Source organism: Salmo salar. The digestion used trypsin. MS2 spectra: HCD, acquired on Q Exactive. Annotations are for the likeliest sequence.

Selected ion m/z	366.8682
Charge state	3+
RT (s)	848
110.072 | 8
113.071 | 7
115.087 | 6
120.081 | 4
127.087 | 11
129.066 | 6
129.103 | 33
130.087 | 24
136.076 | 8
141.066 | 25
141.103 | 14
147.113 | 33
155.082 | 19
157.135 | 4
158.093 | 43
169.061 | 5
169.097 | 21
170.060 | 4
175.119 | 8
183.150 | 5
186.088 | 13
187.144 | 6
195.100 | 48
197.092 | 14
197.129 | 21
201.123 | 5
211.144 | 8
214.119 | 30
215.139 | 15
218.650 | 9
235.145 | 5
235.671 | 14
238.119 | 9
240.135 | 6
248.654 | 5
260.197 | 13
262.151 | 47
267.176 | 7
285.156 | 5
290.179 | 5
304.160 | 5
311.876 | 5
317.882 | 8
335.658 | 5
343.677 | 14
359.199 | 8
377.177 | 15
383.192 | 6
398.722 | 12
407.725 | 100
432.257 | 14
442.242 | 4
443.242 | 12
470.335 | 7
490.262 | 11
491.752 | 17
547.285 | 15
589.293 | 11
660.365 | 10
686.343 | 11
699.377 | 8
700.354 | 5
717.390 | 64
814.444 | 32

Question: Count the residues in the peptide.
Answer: It has 10 residues.

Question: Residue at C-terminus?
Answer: Lysine [K].

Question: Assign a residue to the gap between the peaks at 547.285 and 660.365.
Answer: Subtraction gives 113.080, which matches the residue mass of leucine or isoleucine (L/I) (113.084).

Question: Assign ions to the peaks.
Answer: y1 +K (147.11), y3 +RE (432.26), y4 +D (547.29), y5 +L (660.37), y6 +G (717.39), y6^2+ (359.20), y7 +P (814.44), y7^2+ (407.73), y8^2+ +A (443.24), b2 +VN (214.12), b3 +A (285.16), y1-18 (129.10), y1-17 (130.09), y6-18 (699.38), y7-18^2+ (398.72), y9-17^2+ (491.75), b2-17 (197.09), PG-28 internal (127.09), AP-28 internal (141.10), PG internal (155.08), NA-28 internal (158.09), AP internal (169.10), NA internal (186.09), PGLD internal (383.19), GLDR internal (442.24)

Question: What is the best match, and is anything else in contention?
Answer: VNAPGLDREK [99%]

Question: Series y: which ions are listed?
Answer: y1, y3, y4, y5, y6, y7 and y8.

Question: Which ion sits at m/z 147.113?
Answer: m/z 147.113 is y1: the last residue (K), charge 1+.

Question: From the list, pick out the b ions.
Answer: b2 and b3.